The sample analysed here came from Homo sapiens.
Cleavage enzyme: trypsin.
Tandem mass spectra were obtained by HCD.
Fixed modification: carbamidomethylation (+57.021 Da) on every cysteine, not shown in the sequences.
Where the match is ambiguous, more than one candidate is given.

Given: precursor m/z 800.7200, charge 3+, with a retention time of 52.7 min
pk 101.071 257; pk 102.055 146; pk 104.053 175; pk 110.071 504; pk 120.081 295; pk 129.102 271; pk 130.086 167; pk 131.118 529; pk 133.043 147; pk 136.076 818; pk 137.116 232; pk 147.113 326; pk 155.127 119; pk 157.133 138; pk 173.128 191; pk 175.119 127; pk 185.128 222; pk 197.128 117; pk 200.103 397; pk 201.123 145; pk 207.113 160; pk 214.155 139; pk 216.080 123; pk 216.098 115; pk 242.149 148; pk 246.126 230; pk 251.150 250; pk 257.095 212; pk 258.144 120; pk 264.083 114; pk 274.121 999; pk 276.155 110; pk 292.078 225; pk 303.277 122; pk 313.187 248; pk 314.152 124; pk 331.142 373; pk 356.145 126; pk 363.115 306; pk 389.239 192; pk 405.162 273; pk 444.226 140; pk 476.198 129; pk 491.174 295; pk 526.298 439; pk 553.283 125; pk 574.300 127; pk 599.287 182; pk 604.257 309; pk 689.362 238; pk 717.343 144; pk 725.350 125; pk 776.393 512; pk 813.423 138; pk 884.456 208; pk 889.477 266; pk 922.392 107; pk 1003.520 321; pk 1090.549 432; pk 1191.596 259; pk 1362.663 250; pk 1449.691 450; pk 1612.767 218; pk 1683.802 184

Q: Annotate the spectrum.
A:
- 101.07: immonium Q
- 102.06: immonium E
- 104.05: immonium M
- 110.07: immonium H
- 129.10: y1-H2O
- 130.09: y1-NH3
- 133.04: immonium C(cam)
- 136.08: immonium Y
- 147.11: y1
- 157.13: int IA-CO
- 173.13: int LS-CO
- 185.13: int IA
- 200.10: int AQ
- 201.12: int LS
- 214.16: int QI-CO
- 216.10: int NT
- 242.15: int QI
- 246.13: a2
- 251.15: int HL
- 258.14: y2-H2O
- 264.08: int CM-CO
- 274.12: b2
- 276.16: y2
- 292.08: int CM
- 313.19: int AQI
- 331.14: int MAQ
- 363.12: int CMA
- 389.24: y3
- 405.16: b3
- 444.23: int MAQI
- 476.20: b4
- 491.17: int CMAQ
- 526.30: y4
- 604.26: b5
- 689.36: y5
- 717.34: b6
- 725.35: y13²⁺
- 776.39: y6
- 889.48: y7
- 1003.52: y8
- 1090.55: y9
- 1191.60: y10
- 1362.66: y12
- 1449.69: y13
- 1612.77: y14
- 1683.80: y15

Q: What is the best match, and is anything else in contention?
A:
1) ICMAQIAYSGNTSNLSYHLEK, probability 0.90

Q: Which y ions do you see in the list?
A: y1, y2, y3, y4, y5, y6, y7, y8, y9, y10, y12, y13, y14 and y15.

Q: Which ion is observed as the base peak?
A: Ion b2 is the peak at m/z 274.121: the first 2 residues (IC), charge 1+.

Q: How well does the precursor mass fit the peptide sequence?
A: Calculated m/z 800.7156 implies an error of +5.5 ppm.

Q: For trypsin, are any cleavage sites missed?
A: There are none.